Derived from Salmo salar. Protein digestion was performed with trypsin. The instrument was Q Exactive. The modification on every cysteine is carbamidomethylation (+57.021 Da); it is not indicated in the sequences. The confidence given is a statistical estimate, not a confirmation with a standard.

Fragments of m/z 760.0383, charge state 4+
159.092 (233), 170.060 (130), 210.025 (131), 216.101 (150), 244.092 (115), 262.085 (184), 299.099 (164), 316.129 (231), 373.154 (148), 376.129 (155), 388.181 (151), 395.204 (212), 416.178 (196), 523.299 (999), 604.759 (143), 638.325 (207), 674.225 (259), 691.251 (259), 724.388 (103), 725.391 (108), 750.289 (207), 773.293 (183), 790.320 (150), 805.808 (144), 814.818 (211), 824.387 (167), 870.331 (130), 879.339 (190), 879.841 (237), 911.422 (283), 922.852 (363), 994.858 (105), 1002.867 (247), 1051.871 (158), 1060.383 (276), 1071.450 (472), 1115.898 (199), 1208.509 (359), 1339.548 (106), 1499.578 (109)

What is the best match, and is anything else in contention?
* WETCNVQDCSEECMHCSGEDYRGK [very high]

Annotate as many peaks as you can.
159.092 [imm(W)], 244.092 [internal QD], 262.085 [internal TC], 316.129 [b2+], 376.129 [internal TCN], 523.299 [y4+], 604.759 [y10++], 638.325 [y5+], 674.225 [b5-NH3+], 691.251 [b5+], 750.289 [y12++], 773.293 [b6-NH3+], 790.320 [b6+], 805.808 [y13-H2O++], 814.818 [y13++], 824.387 [y7+], 870.331 [y14-H2O++], 879.339 [y14++], 879.841 [y14++ 13C], 911.422 [y8+], 922.852 [y15++], 1002.867 [y16++], 1051.871 [y17-NH3++], 1060.383 [y17++], 1071.450 [y9+], 1115.898 [y18-NH3++], 1208.509 [y10+], 1339.548 [y11+], 1499.578 [y12+]